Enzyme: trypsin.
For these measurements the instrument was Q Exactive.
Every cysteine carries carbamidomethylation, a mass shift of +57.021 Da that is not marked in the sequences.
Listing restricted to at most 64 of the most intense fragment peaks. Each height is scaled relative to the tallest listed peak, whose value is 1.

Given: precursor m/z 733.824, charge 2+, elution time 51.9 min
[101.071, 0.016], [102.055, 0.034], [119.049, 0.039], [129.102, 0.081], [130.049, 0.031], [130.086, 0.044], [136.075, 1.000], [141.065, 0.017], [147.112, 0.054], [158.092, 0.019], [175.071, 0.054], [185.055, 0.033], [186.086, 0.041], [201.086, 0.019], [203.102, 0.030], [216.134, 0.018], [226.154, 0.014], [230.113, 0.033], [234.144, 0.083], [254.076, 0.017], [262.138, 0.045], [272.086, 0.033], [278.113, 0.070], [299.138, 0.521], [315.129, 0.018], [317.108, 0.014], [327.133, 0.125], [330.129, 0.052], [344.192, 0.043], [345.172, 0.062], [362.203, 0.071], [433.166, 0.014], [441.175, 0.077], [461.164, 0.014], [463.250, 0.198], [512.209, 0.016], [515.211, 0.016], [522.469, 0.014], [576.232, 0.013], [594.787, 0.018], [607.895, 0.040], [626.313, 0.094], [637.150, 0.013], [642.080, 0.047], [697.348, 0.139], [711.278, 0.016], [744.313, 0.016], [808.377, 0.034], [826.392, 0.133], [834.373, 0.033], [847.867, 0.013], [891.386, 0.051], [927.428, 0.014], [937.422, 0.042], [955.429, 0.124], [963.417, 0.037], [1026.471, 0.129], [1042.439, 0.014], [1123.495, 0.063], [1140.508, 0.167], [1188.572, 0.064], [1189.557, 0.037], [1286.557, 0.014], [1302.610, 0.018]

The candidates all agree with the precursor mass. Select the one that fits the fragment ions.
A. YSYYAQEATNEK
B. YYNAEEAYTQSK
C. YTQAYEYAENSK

Candidate B, YYNAEEAYTQSK. Count of matched b and y ions: 1 for A, 13 for B and 2 for C.

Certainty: almost certain, 99%
Fragment matches:
- 147.11: y1 +K
- 234.14: y2 +S
- 362.20: y3 +Q
- 463.25: y4 +T
- 626.31: y5 +Y
- 697.35: y6 +A
- 826.39: y7 +E
- 955.43: y8 +E
- 1026.47: y9 +A
- 1140.51: y10 +N
- 327.13: b2 +YY
- 441.18: b3 +N
- 512.21: b4 +A
- 129.10: y1-H2O
- 130.09: y1-NH3
- 216.13: y2-H2O
- 344.19: y3-H2O
- 345.17: y3-NH3
- 808.38: y7-H2O
- 937.42: y8-H2O
- 1123.50: y10-NH3
- 1286.56: y11-NH3
- 299.14: a2
- 158.09: internal-NA-CO
- 186.09: internal-NA
- 201.09: internal-AE
- 230.11: internal-TQ
- 278.11: internal-YN
- 315.13: internal-NAE
- 330.13: internal-AEE
- 101.07: Imm-Q
- 102.06: Imm-E
- 136.08: Imm-Y